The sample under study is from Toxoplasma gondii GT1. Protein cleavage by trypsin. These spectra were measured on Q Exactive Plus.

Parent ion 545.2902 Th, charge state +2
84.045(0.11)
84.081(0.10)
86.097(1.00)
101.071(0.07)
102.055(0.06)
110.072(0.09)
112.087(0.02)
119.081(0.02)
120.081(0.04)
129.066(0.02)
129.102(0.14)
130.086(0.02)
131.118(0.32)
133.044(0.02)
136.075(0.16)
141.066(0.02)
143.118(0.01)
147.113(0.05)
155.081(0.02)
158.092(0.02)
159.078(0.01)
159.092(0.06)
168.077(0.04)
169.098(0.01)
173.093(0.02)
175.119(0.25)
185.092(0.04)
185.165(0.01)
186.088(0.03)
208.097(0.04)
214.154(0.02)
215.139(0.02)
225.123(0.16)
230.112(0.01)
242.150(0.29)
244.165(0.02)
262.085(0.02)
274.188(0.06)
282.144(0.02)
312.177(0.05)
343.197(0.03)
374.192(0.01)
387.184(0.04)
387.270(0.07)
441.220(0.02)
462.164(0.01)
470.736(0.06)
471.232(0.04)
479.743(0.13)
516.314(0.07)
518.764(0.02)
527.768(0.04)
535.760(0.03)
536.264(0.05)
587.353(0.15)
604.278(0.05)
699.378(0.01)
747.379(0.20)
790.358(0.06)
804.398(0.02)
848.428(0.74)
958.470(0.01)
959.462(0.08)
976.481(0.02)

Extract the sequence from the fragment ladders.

Since the precursor at m/z 545.2902 has charge 2+, its neutral mass is 1088.566 Da.

y ions in order from the C-terminus, measured from water plus a proton (19.018):
y1 175.119: +156.101 = R
y2 274.188: +99.069 = V
y3 387.270: +113.082 = L/I
y4 516.314: +129.044 = E
y5 587.353: +71.039 = A
y6 747.379: +160.026 = C(+57.02)
y7 848.428: +101.049 = T
y8 976.481: +128.053 = Q
From: last y ion; to: whole peptide (MH+); difference: 113.09 = L/I

From the N-terminus, the b series, with one proton (1.007) as its origin:
b2 242.150: +241.143 = a gap that could be L/I + Q
b3 343.197: +101.047 = T

Record: peptide LQTC(cam)AELVR, matched; mass 1088.565 Da, calculated. The steps do not tell L from I, so the letters chosen there are not shown by the ladders.

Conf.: 0.99
Labelled peaks: [(86.10, "imm L/I"), (848.43, "y7"), (242.15, "b2"), (175.12, "y1"), (747.38, "y6"), (225.12, "b2-NH3"), (587.35, "y5"), (479.74, "y8-H2O^2"), (84.05, "imm E-H2O"), (959.46, "y8-NH3"), (516.31, "y4"), (101.07, "imm Q"), (387.27, "y3"), (102.06, "imm E"), (274.19, "y2"), (343.20, "b3"), (158.09, "y1-NH3"), (133.04, "imm C(cam)"), (112.09, "imm R-NH3"), (976.48, "y8"), (262.09, "internal TC(cam)"), (214.15, "a2"), (374.19, "y6^2"), (230.11, "internal QT"), (462.16, "internal TC(cam)AE"), (958.47, "y8-H2O")]